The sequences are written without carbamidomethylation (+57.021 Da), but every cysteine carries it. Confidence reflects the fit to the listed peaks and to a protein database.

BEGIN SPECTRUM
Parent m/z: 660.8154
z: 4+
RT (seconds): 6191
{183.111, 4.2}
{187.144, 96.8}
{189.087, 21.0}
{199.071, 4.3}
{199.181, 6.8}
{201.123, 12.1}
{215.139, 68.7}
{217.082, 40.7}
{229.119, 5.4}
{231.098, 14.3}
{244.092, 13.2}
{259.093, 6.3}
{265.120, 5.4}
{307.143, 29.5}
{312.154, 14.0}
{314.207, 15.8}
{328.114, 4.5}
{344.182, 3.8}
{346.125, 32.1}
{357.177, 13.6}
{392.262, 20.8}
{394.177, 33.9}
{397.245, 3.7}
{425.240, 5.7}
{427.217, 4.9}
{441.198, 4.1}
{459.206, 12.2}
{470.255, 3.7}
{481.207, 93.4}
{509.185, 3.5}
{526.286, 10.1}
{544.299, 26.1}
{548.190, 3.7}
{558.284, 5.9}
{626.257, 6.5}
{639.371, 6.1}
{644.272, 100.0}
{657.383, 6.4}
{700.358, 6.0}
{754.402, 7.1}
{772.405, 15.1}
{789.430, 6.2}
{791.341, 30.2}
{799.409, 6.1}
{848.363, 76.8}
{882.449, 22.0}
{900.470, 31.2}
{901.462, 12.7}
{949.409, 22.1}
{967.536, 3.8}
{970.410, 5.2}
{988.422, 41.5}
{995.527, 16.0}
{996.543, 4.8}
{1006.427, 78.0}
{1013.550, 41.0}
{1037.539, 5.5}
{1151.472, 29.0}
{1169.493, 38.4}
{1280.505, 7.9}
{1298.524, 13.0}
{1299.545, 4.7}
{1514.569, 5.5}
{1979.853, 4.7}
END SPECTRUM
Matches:
1) TLVTELDQLISEEYGTGFYSSCK - 99%
Bonds covered: 17 of 22
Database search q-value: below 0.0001
Protein match: SSD domain-containing protein (SMACR_00676, A0A8S8ZV52)
Position in protein: 144-166
Organism: Sordaria macrospora
Peak annotations: a(2) 187.144; internal SE-CO 189.087; internal SE-H2O 199.071; internal VT 201.123; b(2) 215.139; internal SE 217.082; internal LD 229.119; internal TE 231.098; internal DQ 244.092; internal EE 259.093; y(2) 307.143; b(3) 314.207; internal SEE-H2O 328.114; internal TEL 344.182; internal SEE 346.125; internal LDQ 357.177; y(3) 394.177; b(4)-H2O 397.245; internal TELD 459.206; y(4) 481.207; internal SEEY 509.185; b(5)-H2O 526.286; b(5) 544.299; y(5)-H2O 626.257; b(6)-H2O 639.371; y(5) 644.272; b(6) 657.383; b(7)-H2O 754.402; b(7) 772.405; y(6) 791.341; y(7) 848.363; b(8)-H2O 882.449; b(8) 900.470; y(8) 949.409; y(9)-H2O 988.422; y(9) 1006.427; b(9) 1013.550; y(10)-H2O 1151.472; y(10) 1169.493; y(11) 1298.524

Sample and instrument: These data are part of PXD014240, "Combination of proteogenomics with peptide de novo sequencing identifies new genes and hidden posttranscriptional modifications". Material from Sordaria macrospora was analysed. Recorded for this sample: strain: R19027 (wild type); genotype: wild type; genome: PRJNA391581; material: mycelium; time: 7 days; medium: BMM liquid medium; method: trypsin digestion, pH 8. The protease used was trypsin.